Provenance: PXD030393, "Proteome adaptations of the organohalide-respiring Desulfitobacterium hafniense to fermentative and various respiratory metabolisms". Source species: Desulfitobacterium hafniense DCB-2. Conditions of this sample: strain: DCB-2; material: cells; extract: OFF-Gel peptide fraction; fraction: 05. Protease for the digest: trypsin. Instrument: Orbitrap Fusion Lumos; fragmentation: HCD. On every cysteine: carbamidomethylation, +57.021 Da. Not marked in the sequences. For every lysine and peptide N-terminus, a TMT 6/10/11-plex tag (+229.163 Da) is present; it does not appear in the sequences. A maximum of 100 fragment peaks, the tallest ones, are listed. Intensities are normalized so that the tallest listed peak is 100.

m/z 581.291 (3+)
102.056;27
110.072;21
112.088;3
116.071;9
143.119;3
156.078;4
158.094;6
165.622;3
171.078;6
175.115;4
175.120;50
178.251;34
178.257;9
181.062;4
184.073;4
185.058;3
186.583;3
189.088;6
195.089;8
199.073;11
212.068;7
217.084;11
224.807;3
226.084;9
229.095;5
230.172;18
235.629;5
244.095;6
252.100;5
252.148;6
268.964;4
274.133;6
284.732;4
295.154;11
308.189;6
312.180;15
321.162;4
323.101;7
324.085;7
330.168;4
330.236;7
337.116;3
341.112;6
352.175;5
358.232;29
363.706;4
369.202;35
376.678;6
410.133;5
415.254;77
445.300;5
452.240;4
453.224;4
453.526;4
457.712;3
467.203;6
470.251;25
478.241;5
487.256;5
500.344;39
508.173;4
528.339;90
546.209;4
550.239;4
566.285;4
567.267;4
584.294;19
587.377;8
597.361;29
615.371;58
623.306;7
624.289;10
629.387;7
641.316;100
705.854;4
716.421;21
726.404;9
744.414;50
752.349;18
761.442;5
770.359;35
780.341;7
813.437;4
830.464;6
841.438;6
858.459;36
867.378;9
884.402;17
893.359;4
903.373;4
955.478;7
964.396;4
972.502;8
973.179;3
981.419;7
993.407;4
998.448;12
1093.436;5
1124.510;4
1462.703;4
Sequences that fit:
  QGLSENNEGNTGHR [almost certain]
Mods: only the fixed ones | Chemical formula: C66[13C]4H113N24[15N]O27 | Share of listed intensity explained: 80% | Order not fixed by the main ion series: none
Annotation: {"immonium E": 102.056, "immonium H": 110.072, "immonium R-NH3": 112.088, "y_1-NH3": 158.094, "y_1": 175.120, "int SE-CO": 189.088, "int GH": 195.089, "int SE-H2O": 199.073, "int SE": 217.084, "int EN-H2O": 226.084, "int NN": 229.095, "intact tag": 230.172, "y_4++": 235.629, "int EN": 244.095, "y_2-NH3": 295.154, "y_2": 312.180, "y_6++": 321.162, "int LSE": 330.168, "a_1": 330.236, "y_3-NH3": 352.175, "b_1": 358.232, "y_3": 369.202, "y_7-H2O++": 376.678, "b_2": 415.254, "y_4-H2O": 452.240, "y_4-NH3": 453.224, "y_4": 470.251, "a_3": 500.344, "b_3": 528.339, "y_5-H2O": 566.285, "y_5-NH3": 567.267, "y_5": 584.294, "a_4": 587.377, "b_4-H2O": 597.361, "b_4": 615.371, "y_6-H2O": 623.306, "y_6-NH3": 624.289, "y_6": 641.316, "a_5": 716.421, "b_5-H2O": 726.404, "b_5": 744.414, "y_7-H2O": 752.349, "y_7": 770.359, "a_6": 830.464, "b_6-NH3": 841.438, "b_6": 858.459, "y_8-NH3": 867.378, "y_8": 884.402, "b_7-NH3": 955.478, "b_7": 972.502, "y_9-NH3": 981.419, "y_9": 998.448}